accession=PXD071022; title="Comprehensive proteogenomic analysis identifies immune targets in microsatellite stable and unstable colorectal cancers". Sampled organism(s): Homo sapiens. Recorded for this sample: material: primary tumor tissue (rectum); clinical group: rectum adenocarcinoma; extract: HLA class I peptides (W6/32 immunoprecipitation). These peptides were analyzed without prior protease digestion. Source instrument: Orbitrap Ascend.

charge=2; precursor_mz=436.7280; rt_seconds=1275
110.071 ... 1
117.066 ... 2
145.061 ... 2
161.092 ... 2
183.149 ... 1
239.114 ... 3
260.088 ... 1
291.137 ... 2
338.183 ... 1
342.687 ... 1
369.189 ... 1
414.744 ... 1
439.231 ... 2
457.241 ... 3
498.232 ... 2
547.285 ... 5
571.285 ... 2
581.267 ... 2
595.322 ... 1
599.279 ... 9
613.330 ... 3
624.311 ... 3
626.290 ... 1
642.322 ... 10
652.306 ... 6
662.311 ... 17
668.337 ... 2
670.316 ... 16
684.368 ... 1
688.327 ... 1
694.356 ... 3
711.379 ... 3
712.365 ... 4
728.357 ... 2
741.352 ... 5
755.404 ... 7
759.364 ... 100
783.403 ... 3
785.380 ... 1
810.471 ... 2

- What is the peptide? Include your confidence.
  LPDRETAA
Certainty: 99%

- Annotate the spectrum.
  161.092: y2 +AA, 547.285: y5 +RET, 662.311: y6 +D, 759.364: y7 +P, 712.365: b6, 783.403: b7 +A, 741.352: y7-H2O, 694.356: b6-H2O, 183.149: a2, 684.368: a6, 755.404: a7, 369.189: int PDR, 498.232: int PDRE, 599.279: int PDRET, 670.316: int PDRETA
Probable co-eluting peptide: SGDGVTHTV (2+), giving 145.061: b2, 260.088: b3, 457.241: y4, 613.330: y6, 728.357: y7, 785.380: y8